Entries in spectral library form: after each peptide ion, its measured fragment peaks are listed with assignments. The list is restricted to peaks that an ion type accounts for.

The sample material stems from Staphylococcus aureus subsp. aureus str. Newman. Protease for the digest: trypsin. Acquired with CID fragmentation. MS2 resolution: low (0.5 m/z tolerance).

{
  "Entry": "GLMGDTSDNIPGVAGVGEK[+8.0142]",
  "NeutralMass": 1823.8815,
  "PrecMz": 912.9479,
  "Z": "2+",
  "mass_to_charge": [497.41, 568.39, 724.43, 762.48, 803.59, 821.58, 828.03, 891.53, 934.66, 986.59, 987.55, 1004.57, 1005.57, 1048.78, 1163.72, 1250.76, 1257.74, 1328.76, 1484.85],
  "rel": [42, 103, 28, 22, 24, 1000, 36, 24, 55, 112, 220, 343, 13, 47, 44, 73, 69, 48, 50],
  "annotation": ["y5", "y6", "y8", "y16²⁺", "y9-H2O", "y9", "y17²⁺", "b9", "y10", "b10-H2O", "b10-NH3", "b10", "b10+i", "y11", "y12", "y13", "b13", "b14", "b16"]
}
Confidence: 99%

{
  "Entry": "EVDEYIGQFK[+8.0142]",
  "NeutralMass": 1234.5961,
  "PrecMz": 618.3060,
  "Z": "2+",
  "mass_to_charge": [211.16, 302.16, 326.11, 430.29, 455.16, 487.32, 504.28, 600.38, 601.51, 609.16, 731.29, 749.34, 763.48, 788.31, 892.55, 934.56, 1007.51, 1063.57, 1081.49],
  "rel": [42, 104, 103, 73, 358, 1000, 81, 729, 57, 289, 422, 89, 423, 46, 66, 43, 328, 64, 64],
  "annotation": ["b2-H2O", "y2", "b3-H2O", "y3", "b4-H2O", "y4", "y8²⁺", "y5", "y5+i", "parent-H2O²⁺", "b6-H2O", "b6", "y6", "b7-H2O", "y7", "b8", "y8", "b9-H2O", "b9"]
}
Confidence: 99%

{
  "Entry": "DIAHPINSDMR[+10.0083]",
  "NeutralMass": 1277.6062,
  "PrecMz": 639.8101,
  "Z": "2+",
  "mass_to_charge": [316.22, 409.29, 437.24, 490.25, 582.30, 631.01, 632.34, 745.44, 820.53, 842.54, 843.50, 848.58, 946.54, 963.54, 964.59, 979.60, 1050.67],
  "rel": [343, 118, 215, 122, 118, 116, 20, 31, 26, 1000, 69, 27, 25, 526, 51, 55, 21],
  "annotation": ["y2", "a4", "b4", "y8²⁺", "y10²⁺", "parent-H2O²⁺", "y5", "y6", "a8", "y7", "y7+i", "b8", "b9-NH3", "b9", "b9+i", "y8", "y9"]
}
Confidence: 99%